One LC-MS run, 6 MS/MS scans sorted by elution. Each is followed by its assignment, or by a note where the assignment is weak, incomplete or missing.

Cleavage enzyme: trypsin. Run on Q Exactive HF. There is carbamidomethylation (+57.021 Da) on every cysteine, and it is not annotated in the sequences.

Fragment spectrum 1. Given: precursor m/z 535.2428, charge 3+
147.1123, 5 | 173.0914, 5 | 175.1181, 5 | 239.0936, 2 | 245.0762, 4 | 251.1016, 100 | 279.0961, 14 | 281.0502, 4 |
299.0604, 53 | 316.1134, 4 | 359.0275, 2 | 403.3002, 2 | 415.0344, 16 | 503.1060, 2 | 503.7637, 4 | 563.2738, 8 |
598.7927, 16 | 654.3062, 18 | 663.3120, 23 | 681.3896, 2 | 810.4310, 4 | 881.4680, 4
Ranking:
1. DYEAN(deam)EAEYDKKK: 95%
PTMs: deamidation on N5; Molecular formula: C69H102N16O28; Calculated monoisotopic mass: 1602.7049 Da; Intensity explained: 69%; Cleavages seen: 8 of 12; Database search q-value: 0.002; Precursor neutral mass: 1602.707 Da; Order taken from the database: D1-Y2, N5-E6, Y9-D10
Assigned peaks:
147.1123	y1
245.0762	internal N(deam)E
251.1016	a2
279.0961	b2
316.1134	internal EAN(deam)
403.3002	y3
563.2738	y9++
598.7927	y10++
654.3062	y11-H2O++
663.3120	y11++
681.3896	y5
810.4310	y6
881.4680	y7

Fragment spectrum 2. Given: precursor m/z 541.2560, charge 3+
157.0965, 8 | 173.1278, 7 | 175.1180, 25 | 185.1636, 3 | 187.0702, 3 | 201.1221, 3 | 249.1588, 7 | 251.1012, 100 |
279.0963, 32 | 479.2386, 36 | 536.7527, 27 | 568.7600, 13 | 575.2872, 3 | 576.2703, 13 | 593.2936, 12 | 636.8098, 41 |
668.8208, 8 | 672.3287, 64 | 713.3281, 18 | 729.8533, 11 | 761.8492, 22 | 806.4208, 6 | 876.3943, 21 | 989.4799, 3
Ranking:
1. VGETVM(ox)IYHSQAN(deam)R: 80%
2. VGETVM(ox)IYHSQ(deam)ANR: 15%
Too few site-determining ions to place the modification firmly.
Precursor neutral mass: 1620.746 Da
Assigned peaks, taking the likeliest candidate:
157.0965	b2
175.1180	y1
568.7600	y9++
576.2703	y5
668.8208	y11++
713.3281	y6
729.8533	y13-CH4SO++
761.8492	y13++
876.3943	y7
989.4799	y8

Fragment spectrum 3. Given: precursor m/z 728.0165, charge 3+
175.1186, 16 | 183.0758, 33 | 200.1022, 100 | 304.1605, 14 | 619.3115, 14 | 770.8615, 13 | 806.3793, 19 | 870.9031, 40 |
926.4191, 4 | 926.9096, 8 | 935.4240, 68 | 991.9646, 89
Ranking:
1. AQIEEATSDYDREKLQ(deam)ER: 85%
PTMs: deamidation on Q16; Molecular formula: C90H144N26O37; Calculated monoisotopic mass: 2181.0186 Da; Intensity explained: 100%; Cleavages seen: 8 of 17; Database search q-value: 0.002; Precursor neutral mass: 2181.028 Da; Order taken from the database: A1-Q2, T7-D9, Y10-Q16
Assigned peaks:
175.1186	y1
183.0758	b2-NH3
200.1022	b2
304.1605	y2
619.3115	y9++
770.8615	y12++
806.3793	y13++
870.9031	y14++
926.4191	y15-H2O++
926.9096	y15-NH3++
935.4240	y15++
991.9646	y16++

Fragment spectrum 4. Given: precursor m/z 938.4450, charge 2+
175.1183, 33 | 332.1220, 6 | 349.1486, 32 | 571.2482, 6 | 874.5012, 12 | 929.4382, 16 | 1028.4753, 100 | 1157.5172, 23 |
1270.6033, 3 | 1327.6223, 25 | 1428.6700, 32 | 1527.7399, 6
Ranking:
1. QGYVTGLEPGTSFSYNR: 90%
PTMs: none; Molecular formula: C83H122N22O28; Calculated monoisotopic mass: 1874.8799 Da; Intensity explained: 94%; Cleavages seen: 7 of 16; Precursor neutral mass: 1874.875 Da; Cleavage: one end was not made by the enzyme; Order taken from the database: Q1-Y3, P9-N16
Assigned peaks:
175.1183	y1
332.1220	b3-NH3
349.1486	b3
929.4382	parent-H2O++
1028.4753	y9
1157.5172	y10
1270.6033	y11
1327.6223	y12
1428.6700	y13
1527.7399	y14

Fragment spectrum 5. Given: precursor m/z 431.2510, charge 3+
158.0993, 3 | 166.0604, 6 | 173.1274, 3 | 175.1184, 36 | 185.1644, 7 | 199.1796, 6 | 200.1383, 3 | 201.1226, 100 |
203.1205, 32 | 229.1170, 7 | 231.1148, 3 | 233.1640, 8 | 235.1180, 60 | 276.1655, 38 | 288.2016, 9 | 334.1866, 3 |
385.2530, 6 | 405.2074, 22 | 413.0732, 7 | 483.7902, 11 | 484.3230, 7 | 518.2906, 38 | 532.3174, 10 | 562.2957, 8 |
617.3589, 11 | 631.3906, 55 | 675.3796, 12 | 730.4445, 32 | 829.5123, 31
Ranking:
1. N(deam)LPHVLVLETR: 98%
PTMs: deamidation on N1; Molecular formula: C58H98N16O17; Calculated monoisotopic mass: 1290.7296 Da; Intensity explained: 73%; Cleavages seen: 9 of 10; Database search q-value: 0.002; Precursor neutral mass: 1290.731 Da; Order taken from the database: N1-L2
Assigned peaks:
175.1184	y1
201.1226	a2
229.1170	b2
235.1180	internal PH
276.1655	y2
334.1866	internal PHV
405.2074	y3
483.7902	y8++
518.2906	y4
532.3174	y9++
562.2957	b5
617.3589	y5
675.3796	b6
730.4445	y6
829.5123	y7

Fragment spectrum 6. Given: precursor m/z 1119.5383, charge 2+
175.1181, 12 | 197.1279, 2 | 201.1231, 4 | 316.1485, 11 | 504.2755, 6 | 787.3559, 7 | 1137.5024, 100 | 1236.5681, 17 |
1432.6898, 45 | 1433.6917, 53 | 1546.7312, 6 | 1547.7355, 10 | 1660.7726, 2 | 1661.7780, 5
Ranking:
1. LSDLFNNPVVPYEEDEVTR selected as M+2: 45%
2. LSDLFN(deam)NPVVPYEEDEVTR selected as M+1: 40%
3. LSDLFNN(deam)PVVPYEEDEVTR selected as M+1: 15%
Deamidation and a 13C precursor both add about 1 Da.
Precursor neutral mass: 2237.062 Da (M+2 peak)
Assigned peaks, taking the likeliest candidate:
175.1181	y1
197.1279	internal PV
201.1231	b2
316.1485	b3
504.2755	y4
787.3559	b7-NH3
1137.5024	y9
1236.5681	y10
1432.6898	y12
1433.6917	y12 13C
1546.7312	y13
1547.7355	y13 13C
1660.7726	y14
1661.7780	y14 13C